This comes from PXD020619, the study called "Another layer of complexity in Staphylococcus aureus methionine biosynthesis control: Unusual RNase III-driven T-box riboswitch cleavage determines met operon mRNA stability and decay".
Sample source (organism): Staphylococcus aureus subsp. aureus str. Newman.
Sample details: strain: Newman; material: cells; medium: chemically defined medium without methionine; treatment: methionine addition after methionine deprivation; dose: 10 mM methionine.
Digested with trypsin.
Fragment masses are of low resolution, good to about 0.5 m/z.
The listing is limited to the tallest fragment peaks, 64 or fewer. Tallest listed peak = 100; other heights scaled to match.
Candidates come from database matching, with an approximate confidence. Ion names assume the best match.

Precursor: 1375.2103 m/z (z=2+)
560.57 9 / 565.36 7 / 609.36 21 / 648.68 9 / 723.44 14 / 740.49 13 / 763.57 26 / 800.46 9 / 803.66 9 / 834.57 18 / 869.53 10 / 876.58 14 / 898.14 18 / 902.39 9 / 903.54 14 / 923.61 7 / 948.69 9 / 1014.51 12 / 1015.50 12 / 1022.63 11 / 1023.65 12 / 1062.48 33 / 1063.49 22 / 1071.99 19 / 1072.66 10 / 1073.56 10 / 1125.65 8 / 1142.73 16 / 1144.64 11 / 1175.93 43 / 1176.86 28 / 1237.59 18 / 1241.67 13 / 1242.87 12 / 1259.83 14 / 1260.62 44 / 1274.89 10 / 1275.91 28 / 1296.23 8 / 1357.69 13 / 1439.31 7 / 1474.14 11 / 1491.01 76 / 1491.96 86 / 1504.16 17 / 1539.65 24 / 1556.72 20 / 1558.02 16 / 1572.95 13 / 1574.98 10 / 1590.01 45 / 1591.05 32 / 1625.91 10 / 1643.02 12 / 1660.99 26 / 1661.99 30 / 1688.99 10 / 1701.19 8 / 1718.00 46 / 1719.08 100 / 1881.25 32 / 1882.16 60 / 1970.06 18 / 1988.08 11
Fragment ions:
m/z 648.68: y6
m/z 763.57: y7 +D
m/z 876.58: y8 +I
m/z 1175.93: y11 +IDA
m/z 1274.89: y12 +V
m/z 1491.01: y14 +DT
m/z 1590.01: y15 +V
m/z 1660.99: y16 +A
m/z 1718.00: y17 +G
m/z 1881.25: y18 +Y
m/z 740.49: b7
m/z 869.53: b8 +E
m/z 1259.83: b12
m/z 1574.98: b15 +DTV
m/z 1572.95: y15-NH3
m/z 1643.02: y16-H2O
m/z 609.36: b6-H2O
m/z 723.44: b7-NH3
m/z 1014.51: b9-H2O
m/z 1072.66: b10-NH3
m/z 1142.73: b11-H2O
m/z 1241.67: b12-H2O
m/z 1357.69: b13-NH3
m/z 1558.02: b15-NH3
m/z 1970.06: b19-NH3
m/z 1062.48: y20++ or y10
m/z 1176.86: y11 13C
m/z 1491.96: y14 13C
m/z 1591.05: y15 13C
m/z 1661.99: y16 13C
Suggested sequence: ENIQAALEYGAVDTVIDAIDTIVTSK
How sure: 0.90
Modified residues: none
Calculated mass: 2748.4069 Da
Share of listed intensity explained: 55%
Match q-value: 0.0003
Protein: Ribitol-5-phosphate cytidylyltransferase 1 (tarI1, Q99WW8)
Protein positions: 124-149
Species: Staphylococcus aureus
Observed mass: 2748.406 Da
Residues the ladder does not order: E1-L7, D13-T14, I16-A18, T21-K26